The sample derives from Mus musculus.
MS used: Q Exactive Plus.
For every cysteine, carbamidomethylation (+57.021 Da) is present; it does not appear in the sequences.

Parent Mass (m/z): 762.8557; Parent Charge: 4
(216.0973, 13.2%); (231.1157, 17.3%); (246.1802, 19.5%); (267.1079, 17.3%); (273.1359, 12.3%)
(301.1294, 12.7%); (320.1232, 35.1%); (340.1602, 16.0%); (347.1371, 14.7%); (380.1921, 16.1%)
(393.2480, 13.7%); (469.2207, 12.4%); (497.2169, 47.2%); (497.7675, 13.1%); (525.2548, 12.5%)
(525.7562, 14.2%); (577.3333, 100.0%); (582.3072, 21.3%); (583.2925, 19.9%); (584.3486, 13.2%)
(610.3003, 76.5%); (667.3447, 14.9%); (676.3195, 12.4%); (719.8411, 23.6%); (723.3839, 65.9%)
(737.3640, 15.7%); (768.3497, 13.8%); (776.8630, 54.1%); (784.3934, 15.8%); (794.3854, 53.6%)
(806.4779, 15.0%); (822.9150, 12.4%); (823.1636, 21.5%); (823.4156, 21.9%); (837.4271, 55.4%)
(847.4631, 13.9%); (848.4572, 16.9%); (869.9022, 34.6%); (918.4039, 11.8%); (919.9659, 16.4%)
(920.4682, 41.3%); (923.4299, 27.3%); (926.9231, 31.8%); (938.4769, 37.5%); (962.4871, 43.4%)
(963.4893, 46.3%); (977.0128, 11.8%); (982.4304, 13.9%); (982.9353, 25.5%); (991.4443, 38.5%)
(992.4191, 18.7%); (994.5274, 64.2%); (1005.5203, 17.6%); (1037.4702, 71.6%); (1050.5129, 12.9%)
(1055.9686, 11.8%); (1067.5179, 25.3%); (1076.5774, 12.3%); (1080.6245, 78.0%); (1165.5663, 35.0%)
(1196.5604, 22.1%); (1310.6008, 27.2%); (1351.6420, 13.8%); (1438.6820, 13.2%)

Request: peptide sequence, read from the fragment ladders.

The precursor at m/z 762.8557, charge 4+, has a neutral mass of 3047.394 Da.

y series, C-terminal residue first, counted from water plus a proton (19.018):
y2 246.1802: +227.1624 = perhaps K + V (order unknown)
y3 393.2480: +147.0678 = F
y5 577.3333: +184.0853 = perhaps P + S (order unknown)
y6 737.3640: +160.0307 = C(+57.02)
y7 794.3854: +57.0214 = G
y8 923.4299: +129.0445 = E
y9 1037.4702: +114.0403 = N
y10 1165.5663: +128.0961 = K
y11 1351.6420: +186.0757 = W
y12 1438.6820: +87.0400 = S
Gap from the last y ion to MH+: 1609.72 = an open gap

b ions in order from the N-terminus, measured from a proton (1.007):
b2 231.1157: +230.1084 = perhaps E + T, or M + V (order unknown)
b4 497.2169: +266.1012 = perhaps E + H (order unknown)
b5 610.3003: +113.0834 = L/I
b6 723.3839: +113.0836 = L/I
b7 837.4271: +114.0432 = N
b8 938.4769: +101.0498 = T
b9 1067.5179: +129.0410 = E
b10 1196.5604: +129.0425 = E
b11 1310.6008: +114.0404 = N

Across the two ladders, b 1310.6008 to the complement of y 1438.6820: 300.13 = perhaps H + Y, or N + W (order unknown)

That gives <230.1084><266.1012>LLNTEEN<300.13>SWKNEGC<184.0853>F<227.1624>; these steps do not settle the rest. Read L as L or I.

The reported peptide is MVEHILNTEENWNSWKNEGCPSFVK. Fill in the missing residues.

230.1084 Da is MV, whose residues add up to 230.109.
266.1012 Da is EH, whose residues add up to 266.102.
300.13 Da is WN, whose residues add up to 300.122.
184.0853 Da is PS, whose residues add up to 184.085.
227.1624 Da is VK, whose residues add up to 227.163.
Total: 3047.391 Da calculated, 3047.394 Da from the precursor.

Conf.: 99%
Fragment assignments: internal NT = 216.0973, b2 = 231.1157, y2 = 246.1802, internal EH = 267.1079, internal NW-28 = 273.1359, internal NW = 301.1294, internal EHI = 380.1921, y3 = 393.2480, a4 = 469.2207, b4 = 497.2169, b9-18(2+) = 525.2548, b9-18(2+) 13C = 525.7562, y5 = 577.3333, a5 = 582.3072, b5 = 610.3003, y11(2+) = 676.3195, y12(2+) = 719.8411, b6 = 723.3839, y6 = 737.3640, y13-17(2+) = 768.3497, y13(2+) = 776.8630, y7 = 794.3854, b7 = 837.4271, y14(2+) = 869.9022, y15-17(2+) = 918.4039, b8-18 = 920.4682, y8 = 923.4299, y15(2+) = 926.9231, b8 = 938.4769, y16-18(2+) = 982.4304, y16-17(2+) = 982.9353, y16(2+) = 991.4443, y9 = 1037.4702, y17(2+) = 1055.9686, b9 = 1067.5179, y10 = 1165.5663, b10 = 1196.5604, b11 = 1310.6008, y11 = 1351.6420, y12 = 1438.6820